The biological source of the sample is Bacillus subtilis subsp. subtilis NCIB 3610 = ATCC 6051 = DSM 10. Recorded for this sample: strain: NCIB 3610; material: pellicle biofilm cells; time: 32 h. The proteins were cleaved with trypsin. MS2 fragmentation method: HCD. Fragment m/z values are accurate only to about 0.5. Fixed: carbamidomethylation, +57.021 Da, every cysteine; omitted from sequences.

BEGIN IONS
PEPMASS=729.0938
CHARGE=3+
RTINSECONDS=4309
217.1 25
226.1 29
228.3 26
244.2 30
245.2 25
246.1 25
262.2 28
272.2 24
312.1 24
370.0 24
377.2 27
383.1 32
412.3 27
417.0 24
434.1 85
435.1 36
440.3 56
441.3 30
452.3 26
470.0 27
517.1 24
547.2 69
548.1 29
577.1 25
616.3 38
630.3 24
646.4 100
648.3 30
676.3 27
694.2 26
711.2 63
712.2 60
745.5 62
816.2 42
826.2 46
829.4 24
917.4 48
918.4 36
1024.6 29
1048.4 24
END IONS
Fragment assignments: 246.1 y2; 377.2 y3; 434.1 y4; 547.2 y5; 646.4 y6; 745.5 y7; 816.2 y8; 917.4 y9; 1048.4 y10; 228.3 b2; 440.3 b4; 1024.6 b10; 676.3 b13-H2O^2+; 412.3 a4; 548.1 y5 13C; 918.4 y9 13C
Leading candidate: KVLVPAAFPTLMTAVVLGMAR, probability 99%
Mods: none | Monoisotopic mass: 2184.2527 Da | Precursor mass error: +3.2 ppm | Explained intensity: 49% | Cleavages seen: 12 of 20 | Measured neutral mass: 2184.260 Da | Order not fixed by the main ion series: K1-V2, L3-V4, P5-T10, A20-R21